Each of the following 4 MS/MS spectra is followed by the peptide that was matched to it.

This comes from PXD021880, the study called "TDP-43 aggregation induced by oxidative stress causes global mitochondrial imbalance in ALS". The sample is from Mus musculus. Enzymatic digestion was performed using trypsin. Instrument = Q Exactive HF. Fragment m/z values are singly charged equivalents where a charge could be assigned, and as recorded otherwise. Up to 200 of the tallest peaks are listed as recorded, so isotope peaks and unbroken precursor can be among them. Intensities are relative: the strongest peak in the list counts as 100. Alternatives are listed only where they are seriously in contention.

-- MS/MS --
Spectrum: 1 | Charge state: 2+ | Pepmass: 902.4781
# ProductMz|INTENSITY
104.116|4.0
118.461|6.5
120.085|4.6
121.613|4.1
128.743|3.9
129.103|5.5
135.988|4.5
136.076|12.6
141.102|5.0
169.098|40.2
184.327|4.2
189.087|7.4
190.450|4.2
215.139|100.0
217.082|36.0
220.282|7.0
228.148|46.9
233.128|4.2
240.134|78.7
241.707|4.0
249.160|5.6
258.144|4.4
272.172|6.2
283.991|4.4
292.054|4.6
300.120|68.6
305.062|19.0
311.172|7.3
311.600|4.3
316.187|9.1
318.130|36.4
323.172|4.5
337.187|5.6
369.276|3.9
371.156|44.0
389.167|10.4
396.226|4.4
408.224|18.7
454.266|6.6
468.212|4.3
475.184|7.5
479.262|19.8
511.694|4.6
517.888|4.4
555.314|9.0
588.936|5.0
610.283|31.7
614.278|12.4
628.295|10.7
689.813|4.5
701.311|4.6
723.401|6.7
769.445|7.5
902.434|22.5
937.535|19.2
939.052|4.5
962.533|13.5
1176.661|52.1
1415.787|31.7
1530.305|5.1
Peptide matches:
1) SETAPAAPAAPAPVEKTPV, probability 90%
PTMs: none
Error: +0.1 ppm
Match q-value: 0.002
Source protein: Histone H1.3 (H1-3, P43277)
Residues: 2-20
Matched peaks: 141.102: internal-AP-CO | 169.098: internal-AP | 189.087: a2 | 215.139: y2 | 217.082: b2 | 240.134: internal-APA | 258.144: internal-EK | 300.120: b3-H2O | 311.172: internal-APAA | 316.187: y3 | 318.130: b3 | 337.187: internal-PAAP | 371.156: b4-H2O | 389.167: b4 | 408.224: internal-PAAPA | 454.266: internal-PVEK | 468.212: b5-H2O | 479.262: internal-PAAPAA | 555.314: y5-H2O | 610.283: b7-H2O | 628.295: b7 | 769.445: y7 | 937.535: y9 | 1176.661: y12 | 1415.787: y15

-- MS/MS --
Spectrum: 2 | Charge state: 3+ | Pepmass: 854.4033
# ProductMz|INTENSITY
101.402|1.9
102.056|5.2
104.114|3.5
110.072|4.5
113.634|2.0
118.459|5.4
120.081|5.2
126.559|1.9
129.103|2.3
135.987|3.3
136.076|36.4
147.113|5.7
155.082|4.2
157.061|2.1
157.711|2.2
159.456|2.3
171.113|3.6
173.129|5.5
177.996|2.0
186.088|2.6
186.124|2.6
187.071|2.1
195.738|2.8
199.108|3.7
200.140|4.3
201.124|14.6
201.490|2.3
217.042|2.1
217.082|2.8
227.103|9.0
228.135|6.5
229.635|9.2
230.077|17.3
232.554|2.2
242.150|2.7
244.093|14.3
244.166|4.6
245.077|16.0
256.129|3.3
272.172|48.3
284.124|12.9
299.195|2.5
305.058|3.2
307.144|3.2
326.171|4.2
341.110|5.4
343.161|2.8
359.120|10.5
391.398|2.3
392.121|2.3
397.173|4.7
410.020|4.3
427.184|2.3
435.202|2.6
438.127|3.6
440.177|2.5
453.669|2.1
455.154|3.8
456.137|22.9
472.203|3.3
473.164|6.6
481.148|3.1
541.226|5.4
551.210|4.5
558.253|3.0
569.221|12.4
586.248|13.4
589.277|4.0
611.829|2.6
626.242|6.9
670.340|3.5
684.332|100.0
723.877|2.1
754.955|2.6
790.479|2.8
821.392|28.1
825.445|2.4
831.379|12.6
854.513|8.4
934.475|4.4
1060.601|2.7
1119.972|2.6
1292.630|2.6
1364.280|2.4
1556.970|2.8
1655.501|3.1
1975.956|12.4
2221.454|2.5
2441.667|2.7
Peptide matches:
1) GGDENLGPEVGMQETLLHPGEEPR, probability 90%
PTMs: none
Error: +0.7 ppm
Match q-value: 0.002
Source protein: Protein SON (Son, Q9QX47)
Residues: 1520-1543
Matched peaks: 102.056: immonium E | 110.072: immonium H | 155.082: internal-GP | 171.113: internal-LG | 187.071: internal-GE | 199.108: internal-PE-CO | 200.140: internal-NL-CO | 217.082: internal-DE-CO | 227.103: internal-PE | 228.135: internal-NL | 230.077: b3 | 244.093: internal-EN | 245.077: internal-DE | 272.172: y2 | 284.124: internal-GPE | 326.171: internal-PEV | 341.110: b4-H2O | 359.120: b4 | 455.154: b5-H2O | 456.137: b5-NH3 | 472.203: internal-DENL | 473.164: b5 | 558.253: a6 | 569.221: b6-NH3 | 586.248: b6 | 626.242: b7-NH3 | 684.332: y6 | 821.392: y7 | 934.475: y8 | 1975.956: y18

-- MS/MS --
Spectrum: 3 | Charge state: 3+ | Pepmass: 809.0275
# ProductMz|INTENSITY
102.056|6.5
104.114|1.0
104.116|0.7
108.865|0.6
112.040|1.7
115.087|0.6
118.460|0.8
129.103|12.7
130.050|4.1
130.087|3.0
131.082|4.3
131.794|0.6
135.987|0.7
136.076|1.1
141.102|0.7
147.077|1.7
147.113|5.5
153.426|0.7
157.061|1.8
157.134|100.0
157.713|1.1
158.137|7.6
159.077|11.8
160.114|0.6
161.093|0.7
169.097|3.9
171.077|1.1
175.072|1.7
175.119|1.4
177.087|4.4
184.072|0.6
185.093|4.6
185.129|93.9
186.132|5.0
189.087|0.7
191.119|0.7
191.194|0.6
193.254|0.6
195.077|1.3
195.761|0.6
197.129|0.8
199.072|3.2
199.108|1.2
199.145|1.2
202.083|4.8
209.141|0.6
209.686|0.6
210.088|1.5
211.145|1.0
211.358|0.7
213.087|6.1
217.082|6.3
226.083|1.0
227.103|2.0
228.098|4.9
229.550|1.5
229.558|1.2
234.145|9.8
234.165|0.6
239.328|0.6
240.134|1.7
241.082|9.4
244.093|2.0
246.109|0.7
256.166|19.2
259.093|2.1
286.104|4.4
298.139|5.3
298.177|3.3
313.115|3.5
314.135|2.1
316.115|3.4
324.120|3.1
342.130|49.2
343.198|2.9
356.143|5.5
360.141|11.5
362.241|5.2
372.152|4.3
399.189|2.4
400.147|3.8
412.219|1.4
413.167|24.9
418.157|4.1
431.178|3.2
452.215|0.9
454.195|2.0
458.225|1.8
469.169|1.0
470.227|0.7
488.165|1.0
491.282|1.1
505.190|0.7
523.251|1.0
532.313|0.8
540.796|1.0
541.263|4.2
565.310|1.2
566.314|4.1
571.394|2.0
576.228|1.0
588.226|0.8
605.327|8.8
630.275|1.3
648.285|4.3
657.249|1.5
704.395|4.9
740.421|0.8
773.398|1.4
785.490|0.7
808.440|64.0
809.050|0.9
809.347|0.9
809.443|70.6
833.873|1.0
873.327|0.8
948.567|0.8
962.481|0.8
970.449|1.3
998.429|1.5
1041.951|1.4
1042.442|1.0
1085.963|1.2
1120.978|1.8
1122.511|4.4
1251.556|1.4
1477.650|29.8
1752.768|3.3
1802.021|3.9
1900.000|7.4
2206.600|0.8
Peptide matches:
1) ALASSENSSTPEEC[+57.0215]EEVNEKSK, probability 99%
PTMs: carbamidomethylation on C14
Error: +0.3 ppm
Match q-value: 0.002
Source protein: Nucleolar protein 56 (Nop56, Q9D6Z1)
Residues: 458-479
Matched peaks: 102.056: immonium E | 129.103: y1-H2O | 130.087: y1-NH3 | 131.082: internal-AS-CO | 147.077: internal-SS-CO | 147.113: y1 | 157.061: internal-SS-H2O | 157.134: a2 | 158.137: a2 isotope | 159.077: internal-AS | 161.093: internal-ST-CO | 171.077: internal-ST-H2O | 175.072: internal-SS | 184.072: internal-NS-H2O | 185.129: b2 | 186.132: b2 isotope | 189.087: internal-ST | 199.072: internal-SE-H2O | 199.108: internal-TP | 202.083: internal-NS | 217.082: internal-SE | 226.083: internal-EN-H2O | 227.103: internal-PE | 228.098: internal-ASS-H2O | 234.145: y2 | 241.082: internal-EE-H2O | 244.093: internal-EN | 246.109: internal-ASS | 256.166: b3 | 259.093: internal-EE | 343.198: b4 | 356.143: internal-PEE | 362.241: y3 | 412.219: b5-H2O | 418.157: internal-SSEN | 491.282: y4 | 541.263: b6-H2O | 605.327: y5 | 704.395: y6 | 962.481: y8 | 998.429: y17^2+ | 1041.951: y18^2+ | 1120.978: y20^2+ | 1122.511: y9 | 1251.556: y10 | 1477.650: y12 | 1752.768: y15

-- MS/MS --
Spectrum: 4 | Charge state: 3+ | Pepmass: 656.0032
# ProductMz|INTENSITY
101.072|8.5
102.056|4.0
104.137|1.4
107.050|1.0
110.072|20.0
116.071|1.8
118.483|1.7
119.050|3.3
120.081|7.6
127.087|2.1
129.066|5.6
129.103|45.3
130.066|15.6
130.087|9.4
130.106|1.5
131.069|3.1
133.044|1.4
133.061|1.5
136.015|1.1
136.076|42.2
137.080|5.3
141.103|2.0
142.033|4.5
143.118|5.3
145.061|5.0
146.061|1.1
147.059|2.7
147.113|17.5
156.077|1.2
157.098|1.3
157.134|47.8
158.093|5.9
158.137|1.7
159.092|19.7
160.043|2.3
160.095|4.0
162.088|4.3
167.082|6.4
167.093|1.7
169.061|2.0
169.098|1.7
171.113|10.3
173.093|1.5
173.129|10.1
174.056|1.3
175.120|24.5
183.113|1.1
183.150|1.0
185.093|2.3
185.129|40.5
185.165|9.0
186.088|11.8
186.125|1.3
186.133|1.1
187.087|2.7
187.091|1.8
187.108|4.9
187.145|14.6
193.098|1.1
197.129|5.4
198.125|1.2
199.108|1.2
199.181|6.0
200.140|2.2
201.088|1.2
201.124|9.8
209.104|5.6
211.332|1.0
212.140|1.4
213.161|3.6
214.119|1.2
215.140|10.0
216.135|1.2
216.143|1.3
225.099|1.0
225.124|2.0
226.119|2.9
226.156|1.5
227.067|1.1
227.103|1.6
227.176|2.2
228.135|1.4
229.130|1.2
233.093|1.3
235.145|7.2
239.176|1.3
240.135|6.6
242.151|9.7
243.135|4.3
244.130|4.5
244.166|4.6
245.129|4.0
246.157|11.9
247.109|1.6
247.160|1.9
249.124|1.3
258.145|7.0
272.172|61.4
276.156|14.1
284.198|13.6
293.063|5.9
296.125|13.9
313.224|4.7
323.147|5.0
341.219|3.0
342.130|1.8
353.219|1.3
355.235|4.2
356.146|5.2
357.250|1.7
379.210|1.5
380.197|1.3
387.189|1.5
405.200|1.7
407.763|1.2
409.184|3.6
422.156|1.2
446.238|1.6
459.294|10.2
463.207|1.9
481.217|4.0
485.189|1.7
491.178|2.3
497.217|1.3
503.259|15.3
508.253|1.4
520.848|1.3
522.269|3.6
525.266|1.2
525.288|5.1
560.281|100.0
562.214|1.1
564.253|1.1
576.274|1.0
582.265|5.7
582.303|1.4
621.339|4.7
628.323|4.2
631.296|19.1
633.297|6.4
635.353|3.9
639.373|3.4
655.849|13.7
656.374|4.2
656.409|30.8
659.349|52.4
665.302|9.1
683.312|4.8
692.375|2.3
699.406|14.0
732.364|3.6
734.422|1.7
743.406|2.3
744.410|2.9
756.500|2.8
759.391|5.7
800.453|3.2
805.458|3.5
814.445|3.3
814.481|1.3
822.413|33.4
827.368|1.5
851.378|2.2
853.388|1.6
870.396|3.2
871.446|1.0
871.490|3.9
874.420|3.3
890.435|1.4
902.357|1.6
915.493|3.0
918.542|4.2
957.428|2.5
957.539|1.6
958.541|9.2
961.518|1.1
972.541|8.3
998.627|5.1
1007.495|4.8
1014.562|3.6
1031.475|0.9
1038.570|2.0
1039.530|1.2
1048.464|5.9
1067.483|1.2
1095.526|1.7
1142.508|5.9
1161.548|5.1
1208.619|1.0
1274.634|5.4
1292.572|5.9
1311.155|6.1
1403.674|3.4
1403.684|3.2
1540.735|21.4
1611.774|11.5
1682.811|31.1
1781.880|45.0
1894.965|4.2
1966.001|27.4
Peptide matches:
1) ALVAAHELLC[+71.0371]DKPEEEK, probability 90%
PTMs: propionamide on C10
Error: +0.0 ppm
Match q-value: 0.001
Source protein: CCAAT/enhancer-binding protein zeta (Cebpz, P53569)
Residues: 365-381
Matched peaks: 102.056: immonium E | 110.072: immonium H | 129.103: y1-H2O | 130.087: y1-NH3 | 130.106: y1-H2O isotope | 147.113: y1 | 157.134: a2 | 158.137: a2 isotope | 185.129: b2 | 242.151: internal-VAA | 258.145: y2-H2O | 276.156: y2 | 284.198: b3 | 355.235: b4 | 356.146: internal-PEE | 379.210: internal-VAAH | 380.197: y6^2+ | 387.189: y3-H2O | 405.200: y3 | 409.184: internal-AAHE | 485.189: internal-PEEE | 631.296: y5 | 659.349: b12-H2O^2+ | 692.375: b7 | 759.391: y6 | 805.458: b8 | 874.420: y7 | 918.542: b9 | 1048.464: y8 | 1161.548: y9 | 1274.634: y10 | 1403.674: y11 | 1540.735: y12 | 1611.774: y13 | 1682.811: y14 | 1781.880: y15 | 1894.965: y16 | 1966.001: precursor